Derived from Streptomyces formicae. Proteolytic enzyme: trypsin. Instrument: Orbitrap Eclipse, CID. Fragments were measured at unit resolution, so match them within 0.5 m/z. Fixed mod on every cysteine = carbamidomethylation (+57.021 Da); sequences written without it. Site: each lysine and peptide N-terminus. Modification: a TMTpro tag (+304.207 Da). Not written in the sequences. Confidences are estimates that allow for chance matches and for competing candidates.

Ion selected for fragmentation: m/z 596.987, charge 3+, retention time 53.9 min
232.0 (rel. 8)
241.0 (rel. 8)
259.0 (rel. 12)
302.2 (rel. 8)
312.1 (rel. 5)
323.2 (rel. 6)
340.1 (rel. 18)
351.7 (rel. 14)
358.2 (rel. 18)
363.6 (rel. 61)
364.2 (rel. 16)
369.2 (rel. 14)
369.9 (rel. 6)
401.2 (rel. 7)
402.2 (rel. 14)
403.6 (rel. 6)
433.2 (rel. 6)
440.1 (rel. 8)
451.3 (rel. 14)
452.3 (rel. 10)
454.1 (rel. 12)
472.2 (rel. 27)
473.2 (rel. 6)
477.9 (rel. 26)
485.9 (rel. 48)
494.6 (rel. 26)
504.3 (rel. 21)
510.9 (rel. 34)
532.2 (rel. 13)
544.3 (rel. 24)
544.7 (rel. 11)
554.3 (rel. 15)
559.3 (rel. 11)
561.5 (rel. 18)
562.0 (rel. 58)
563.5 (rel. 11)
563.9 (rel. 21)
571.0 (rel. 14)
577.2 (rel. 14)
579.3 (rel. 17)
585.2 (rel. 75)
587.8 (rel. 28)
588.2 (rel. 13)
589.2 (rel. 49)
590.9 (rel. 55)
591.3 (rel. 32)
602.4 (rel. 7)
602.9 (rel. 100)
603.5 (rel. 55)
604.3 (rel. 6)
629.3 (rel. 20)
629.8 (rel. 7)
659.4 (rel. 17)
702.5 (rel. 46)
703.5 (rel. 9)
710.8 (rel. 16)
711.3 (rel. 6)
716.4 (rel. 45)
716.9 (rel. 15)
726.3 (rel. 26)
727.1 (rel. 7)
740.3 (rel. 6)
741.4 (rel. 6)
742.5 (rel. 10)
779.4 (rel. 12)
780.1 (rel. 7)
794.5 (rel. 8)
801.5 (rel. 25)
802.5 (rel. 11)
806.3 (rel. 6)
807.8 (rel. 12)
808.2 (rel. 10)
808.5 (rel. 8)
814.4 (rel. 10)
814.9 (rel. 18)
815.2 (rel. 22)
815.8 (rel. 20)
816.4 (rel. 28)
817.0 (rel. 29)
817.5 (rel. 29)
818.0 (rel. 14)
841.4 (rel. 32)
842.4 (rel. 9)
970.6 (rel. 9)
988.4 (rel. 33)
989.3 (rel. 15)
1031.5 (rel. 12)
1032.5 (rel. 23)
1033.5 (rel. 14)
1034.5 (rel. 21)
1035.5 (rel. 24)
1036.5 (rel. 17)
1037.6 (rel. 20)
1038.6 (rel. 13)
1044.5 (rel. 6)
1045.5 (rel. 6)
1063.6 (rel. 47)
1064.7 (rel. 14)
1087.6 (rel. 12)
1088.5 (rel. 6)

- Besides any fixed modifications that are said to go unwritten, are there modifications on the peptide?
  Modifications to report: none.

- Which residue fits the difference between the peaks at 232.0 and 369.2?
  The spacing comes out at 137.2. That corresponds to histidine (H), residue mass 137.1.

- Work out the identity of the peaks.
  * 232.0 = y2 +GR
* 369.2 = y3 +H
* 532.2 = y4 +Y
* 589.2 = y5 +G
* 726.3 = y6 +H
* 363.6 = y6 2+
* 841.4 = y7 +D
* 988.4 = y8 +F
* 494.6 = y8 2+
* 544.3 = y9 2+ +V
* 433.2 = b1 +Q
* 504.3 = b2 +A
* 603.5 = b3 +V
* 702.5 = b4 +V
* 801.5 = b5 +V
* 1063.6 = b7 +FD
* 629.3 = b9 2+ +HG
* 710.8 = b10 2+ +Y
* 779.4 = b11 2+ +H
* 807.8 = b12 2+ +G
* 590.9 = prec-H2O 3+
* 604.3 = b3 iso1
* 703.5 = b4 iso1
* 802.5 = b5 iso1
* 842.4 = y7 iso1
* 989.3 = y8 iso1
* 1064.7 = b7 iso1

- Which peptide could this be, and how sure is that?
  #1 QAVVVFDHGYHGR, almost certain, 99%

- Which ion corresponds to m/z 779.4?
  The peak at m/z 779.4 comes from b11 2+, that is, the first 11 residues (QAVVVFDHGYH), charge 2+.